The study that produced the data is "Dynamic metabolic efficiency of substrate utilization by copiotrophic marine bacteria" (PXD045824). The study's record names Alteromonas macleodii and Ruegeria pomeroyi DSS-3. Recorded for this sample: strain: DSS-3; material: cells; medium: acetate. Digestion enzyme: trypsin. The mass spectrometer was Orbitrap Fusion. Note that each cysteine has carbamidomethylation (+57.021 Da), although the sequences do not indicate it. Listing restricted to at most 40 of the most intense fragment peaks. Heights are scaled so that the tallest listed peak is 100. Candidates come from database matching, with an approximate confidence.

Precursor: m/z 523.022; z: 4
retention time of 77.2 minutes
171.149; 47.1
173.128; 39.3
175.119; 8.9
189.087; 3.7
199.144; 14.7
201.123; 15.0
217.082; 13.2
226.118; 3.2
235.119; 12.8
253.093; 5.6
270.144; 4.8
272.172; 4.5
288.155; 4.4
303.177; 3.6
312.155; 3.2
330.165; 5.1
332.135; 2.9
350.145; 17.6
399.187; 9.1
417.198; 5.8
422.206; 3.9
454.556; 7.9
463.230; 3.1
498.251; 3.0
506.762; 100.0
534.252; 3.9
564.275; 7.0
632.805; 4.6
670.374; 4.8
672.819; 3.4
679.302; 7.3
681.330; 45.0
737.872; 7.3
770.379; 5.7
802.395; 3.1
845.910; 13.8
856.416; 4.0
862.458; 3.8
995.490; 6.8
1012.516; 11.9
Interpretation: VVSISELPHDPQPRPMMR
Confidence: very high
Modified residues: none; Calculated monoisotopic mass: 2088.0609 Da; Explained intensity: 90%; Backbone bonds with an ion: 10 of 17; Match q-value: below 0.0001; Protein match: Outer membrane protein, 28Kda (omp28, Q5LTI5); Position in protein: 184-201; Precursor neutral mass: 2088.059 Da; Stretches of unproven order: S3-I4, P11-R14, P15-M17
Fragment ions: a2 171.149; SI-28 internal 173.128; y1 175.119; SE-28 internal 189.087; b2 199.144; SI internal 201.123; SE internal 217.082; PQ internal 226.118; PH internal 235.119; HD internal 253.093; SIS-18 internal 270.144; SIS internal 288.155; ISE-18 internal 312.155; ISE internal 330.165; PHD internal 350.145; SISE internal 417.198; y10^3+ 422.206; y11^3+ 454.556; LPHD internal 463.230; y8-17^2+ 498.251; y8^2+ 506.762; y4 534.252; y9^2+ 564.275; y10^2+ 632.805; y11-17^2+ 672.819; y11^2+ 681.330; y12^2+ 737.872; y6-17 770.379; y13^2+ 802.395; y14^2+ 845.910; y8 1012.516